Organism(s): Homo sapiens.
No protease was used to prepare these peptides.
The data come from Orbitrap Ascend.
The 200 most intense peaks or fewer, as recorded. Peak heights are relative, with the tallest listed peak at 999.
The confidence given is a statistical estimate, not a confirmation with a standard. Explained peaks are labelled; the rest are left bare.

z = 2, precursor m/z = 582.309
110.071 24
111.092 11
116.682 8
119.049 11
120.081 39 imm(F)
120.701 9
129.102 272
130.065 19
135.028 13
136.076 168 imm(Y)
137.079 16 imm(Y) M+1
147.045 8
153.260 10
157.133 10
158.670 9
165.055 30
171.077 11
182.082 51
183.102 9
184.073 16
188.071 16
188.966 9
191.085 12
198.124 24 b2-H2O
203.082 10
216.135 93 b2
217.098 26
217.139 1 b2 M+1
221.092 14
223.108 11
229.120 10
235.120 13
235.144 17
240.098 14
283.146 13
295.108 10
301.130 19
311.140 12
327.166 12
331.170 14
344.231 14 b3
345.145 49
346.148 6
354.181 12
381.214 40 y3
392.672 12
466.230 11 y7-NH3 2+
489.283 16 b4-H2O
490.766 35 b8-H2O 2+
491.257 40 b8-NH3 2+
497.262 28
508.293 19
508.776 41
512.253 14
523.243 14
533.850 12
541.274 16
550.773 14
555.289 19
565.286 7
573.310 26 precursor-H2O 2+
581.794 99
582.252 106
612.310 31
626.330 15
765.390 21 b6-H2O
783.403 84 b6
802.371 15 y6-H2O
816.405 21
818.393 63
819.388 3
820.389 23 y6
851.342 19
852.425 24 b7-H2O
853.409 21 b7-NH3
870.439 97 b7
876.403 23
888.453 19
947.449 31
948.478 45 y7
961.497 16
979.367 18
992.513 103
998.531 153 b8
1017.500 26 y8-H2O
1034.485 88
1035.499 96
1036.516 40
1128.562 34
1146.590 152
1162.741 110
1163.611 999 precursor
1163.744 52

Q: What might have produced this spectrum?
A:
#1 KSKYFESKF (secure, 99%)

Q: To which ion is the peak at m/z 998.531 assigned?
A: For m/z 998.531, the assignment is b8: the first 8 residues (KSKYFESK), charge 1+.

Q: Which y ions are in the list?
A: y3, y6 and y7.

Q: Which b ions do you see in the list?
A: b2, b3, b6, b7 and b8.

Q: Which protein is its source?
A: CD48 antigen (CD48, P09326), residues 73 to 81.